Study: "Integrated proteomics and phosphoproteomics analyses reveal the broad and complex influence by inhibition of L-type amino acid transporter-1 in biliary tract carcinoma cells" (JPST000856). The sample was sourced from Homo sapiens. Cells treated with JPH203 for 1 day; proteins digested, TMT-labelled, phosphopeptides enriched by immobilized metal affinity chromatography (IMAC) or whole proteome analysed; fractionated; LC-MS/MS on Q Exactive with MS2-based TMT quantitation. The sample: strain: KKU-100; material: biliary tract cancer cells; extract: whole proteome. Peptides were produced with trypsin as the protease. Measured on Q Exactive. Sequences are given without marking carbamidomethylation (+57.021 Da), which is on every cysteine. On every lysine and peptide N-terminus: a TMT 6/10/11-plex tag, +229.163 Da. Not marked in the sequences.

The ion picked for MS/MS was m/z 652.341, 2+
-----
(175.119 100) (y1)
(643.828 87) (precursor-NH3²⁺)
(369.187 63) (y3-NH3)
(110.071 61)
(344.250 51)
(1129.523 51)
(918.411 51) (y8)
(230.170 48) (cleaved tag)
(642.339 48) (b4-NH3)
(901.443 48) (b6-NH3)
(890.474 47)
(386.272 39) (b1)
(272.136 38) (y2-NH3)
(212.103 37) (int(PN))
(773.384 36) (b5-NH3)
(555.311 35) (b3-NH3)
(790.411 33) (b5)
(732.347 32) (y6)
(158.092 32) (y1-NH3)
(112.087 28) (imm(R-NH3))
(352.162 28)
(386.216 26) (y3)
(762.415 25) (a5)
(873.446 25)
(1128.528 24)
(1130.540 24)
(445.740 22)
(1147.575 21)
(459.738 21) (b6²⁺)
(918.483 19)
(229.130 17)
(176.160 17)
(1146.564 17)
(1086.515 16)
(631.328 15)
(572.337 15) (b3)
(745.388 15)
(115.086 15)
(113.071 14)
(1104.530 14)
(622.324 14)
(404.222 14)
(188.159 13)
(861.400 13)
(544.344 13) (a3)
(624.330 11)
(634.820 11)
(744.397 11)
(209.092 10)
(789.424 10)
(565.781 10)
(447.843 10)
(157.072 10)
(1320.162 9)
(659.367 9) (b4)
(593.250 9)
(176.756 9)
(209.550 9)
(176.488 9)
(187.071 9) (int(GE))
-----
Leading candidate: RGESMQPNR
Match confidence: confident, 99%
Alternatives: n/a
Mods: only the fixed ones | Formula: C49[13C]4H91N18[15N]O17S | Intensity explained: 56% | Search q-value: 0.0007 | From protein: Eukaryotic translation initiation factor 3 subunit G (EIF3G, O75821) | Measured neutral mass: 1302.667 Da | Residues the ladder does not order: G2-E3, P7-N8